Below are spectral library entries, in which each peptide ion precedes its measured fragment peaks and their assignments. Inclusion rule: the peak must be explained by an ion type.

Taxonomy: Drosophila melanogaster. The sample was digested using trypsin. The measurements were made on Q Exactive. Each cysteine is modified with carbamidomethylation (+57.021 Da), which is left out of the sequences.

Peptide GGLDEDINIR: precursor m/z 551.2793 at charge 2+
143.118=5(internal GL-CO) 171.113=2(internal GL) 175.119=18(y1) 200.139=9(a3) 201.123=10(internal LD-CO) 217.082=3(internal DE-CO)
228.134=27(b3) 229.118=14(internal LD) 245.076=9(internal DE) 271.175=4(y2-NH3) 288.203=11(y2) 325.149=3(b4-H2O)
360.102=5(internal DED) 385.219=6(y3-NH3) 402.245=31(y3) 515.329=55(y4) 630.356=66(y5) 741.382=6(y6-H2O)
759.397=70(y6) 857.402=5(y7-NH3) 874.426=100(y7)
Probability: 99%